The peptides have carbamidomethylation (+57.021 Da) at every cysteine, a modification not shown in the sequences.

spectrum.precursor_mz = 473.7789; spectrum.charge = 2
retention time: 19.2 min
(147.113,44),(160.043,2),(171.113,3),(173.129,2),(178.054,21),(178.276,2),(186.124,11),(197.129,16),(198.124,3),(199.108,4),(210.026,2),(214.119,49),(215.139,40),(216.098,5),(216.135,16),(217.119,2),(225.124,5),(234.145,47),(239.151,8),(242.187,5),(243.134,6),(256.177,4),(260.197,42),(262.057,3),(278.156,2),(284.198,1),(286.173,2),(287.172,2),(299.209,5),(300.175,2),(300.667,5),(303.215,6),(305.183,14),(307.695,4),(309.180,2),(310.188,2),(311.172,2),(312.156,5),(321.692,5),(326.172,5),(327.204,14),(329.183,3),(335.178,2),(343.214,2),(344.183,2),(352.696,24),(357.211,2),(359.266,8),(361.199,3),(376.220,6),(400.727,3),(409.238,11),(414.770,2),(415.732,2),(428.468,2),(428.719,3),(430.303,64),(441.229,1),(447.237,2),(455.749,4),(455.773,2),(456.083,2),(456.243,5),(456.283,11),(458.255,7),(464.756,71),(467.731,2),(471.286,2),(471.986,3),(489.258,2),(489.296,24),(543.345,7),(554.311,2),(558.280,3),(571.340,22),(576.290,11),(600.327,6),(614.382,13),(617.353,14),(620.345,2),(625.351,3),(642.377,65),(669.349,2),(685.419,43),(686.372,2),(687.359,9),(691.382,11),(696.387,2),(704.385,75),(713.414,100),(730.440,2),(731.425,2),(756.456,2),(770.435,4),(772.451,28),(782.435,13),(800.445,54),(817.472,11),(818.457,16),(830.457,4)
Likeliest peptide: VRAMLAASK (confident)
Precursor error: +0.3 ppm
Share of listed intensity explained: 44%
Residues the ladder does not order: V1-R2
Peak identities: 147.113 -> y1; 216.135 -> y2-H2O; 217.119 -> y2-NH3; 234.145 -> y2; 239.151 -> b2-NH3; 256.177 -> b2; 286.173 -> b5++; 287.172 -> y3-H2O; 305.183 -> y3; 310.188 -> b3-NH3; 321.692 -> b6++; 357.211 -> b7++; 376.220 -> y4; 400.727 -> b8++; 415.732 -> y8-NH3++; 441.229 -> b4-NH3; 458.255 -> b4; 543.345 -> a5; 554.311 -> b5-NH3; 571.340 -> b5; 614.382 -> a6; 620.345 -> y6; 625.351 -> b6-NH3; 642.377 -> b6; 685.419 -> a7; 691.382 -> y7; 696.387 -> b7-NH3; 713.414 -> b7; 772.451 -> a8; 782.435 -> b8-H2O; 800.445 -> b8; 830.457 -> y8-NH3

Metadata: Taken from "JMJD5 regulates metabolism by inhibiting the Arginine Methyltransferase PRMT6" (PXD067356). The study's record names Homo sapiens and Mus musculus. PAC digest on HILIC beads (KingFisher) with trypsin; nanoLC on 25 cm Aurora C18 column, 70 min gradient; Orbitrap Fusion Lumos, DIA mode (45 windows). Sample conditions: genotype: JMJD5 catalytically dead mutant. Proteolysis: trypsin. Recorded with HCD fragmentation (instrument: Orbitrap Fusion Lumos).